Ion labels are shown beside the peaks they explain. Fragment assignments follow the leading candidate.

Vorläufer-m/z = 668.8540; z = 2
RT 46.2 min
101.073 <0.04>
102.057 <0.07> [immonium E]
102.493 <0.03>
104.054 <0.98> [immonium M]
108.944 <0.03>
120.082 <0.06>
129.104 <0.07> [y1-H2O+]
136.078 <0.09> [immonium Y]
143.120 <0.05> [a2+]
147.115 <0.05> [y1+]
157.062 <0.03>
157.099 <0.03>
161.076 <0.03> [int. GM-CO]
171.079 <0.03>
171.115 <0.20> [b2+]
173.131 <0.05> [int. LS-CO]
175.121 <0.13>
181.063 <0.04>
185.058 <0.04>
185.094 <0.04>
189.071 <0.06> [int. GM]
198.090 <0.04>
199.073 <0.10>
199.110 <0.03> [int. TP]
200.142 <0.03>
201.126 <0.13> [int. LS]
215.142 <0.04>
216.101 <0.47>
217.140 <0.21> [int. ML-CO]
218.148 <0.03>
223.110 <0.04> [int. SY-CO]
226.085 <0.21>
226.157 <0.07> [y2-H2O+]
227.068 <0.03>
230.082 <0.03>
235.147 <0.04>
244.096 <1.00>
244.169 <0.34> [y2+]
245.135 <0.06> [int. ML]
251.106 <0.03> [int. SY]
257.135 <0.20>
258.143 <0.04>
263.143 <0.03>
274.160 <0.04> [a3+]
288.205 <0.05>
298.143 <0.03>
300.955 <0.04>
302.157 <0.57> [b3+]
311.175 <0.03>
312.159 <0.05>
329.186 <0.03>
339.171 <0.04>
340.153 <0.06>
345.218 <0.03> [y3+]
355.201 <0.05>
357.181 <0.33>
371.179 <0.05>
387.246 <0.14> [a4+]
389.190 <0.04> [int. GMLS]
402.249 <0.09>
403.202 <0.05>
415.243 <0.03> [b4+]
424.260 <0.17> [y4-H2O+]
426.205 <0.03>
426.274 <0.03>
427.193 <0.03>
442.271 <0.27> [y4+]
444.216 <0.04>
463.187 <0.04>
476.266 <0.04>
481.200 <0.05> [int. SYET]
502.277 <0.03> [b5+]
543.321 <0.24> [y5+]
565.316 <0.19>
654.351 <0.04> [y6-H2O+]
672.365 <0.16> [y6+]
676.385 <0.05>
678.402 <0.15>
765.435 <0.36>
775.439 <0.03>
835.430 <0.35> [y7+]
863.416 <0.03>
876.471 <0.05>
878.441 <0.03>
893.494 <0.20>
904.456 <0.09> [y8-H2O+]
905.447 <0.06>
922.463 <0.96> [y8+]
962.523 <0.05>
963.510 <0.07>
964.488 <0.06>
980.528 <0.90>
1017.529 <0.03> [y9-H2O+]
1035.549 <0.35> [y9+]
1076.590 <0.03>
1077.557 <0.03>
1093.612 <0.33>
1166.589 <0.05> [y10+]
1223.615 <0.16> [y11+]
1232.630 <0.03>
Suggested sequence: LGMLSYETPTPK
Chance of being right: 0.99
Calculated monoisotopic mass: 1335.6744 Da | Precursor error: +14.2 ppm | Bonds covered: 11 of 11 | From protein: Accessory Sec system protein Asp3 (asp3, A0AB35FZ26) | Neutral mass: 1335.693 Da | Order taken from the database: none

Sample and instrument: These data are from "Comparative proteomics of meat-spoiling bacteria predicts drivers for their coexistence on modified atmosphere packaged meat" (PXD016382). The sample: material: bacterial cells; medium: meat simulation medium; time: exponential growth phase. The proteins were cleaved with trypsin. Mass spectrometer: Q Exactive HF-X. Fragmentation method: HCD.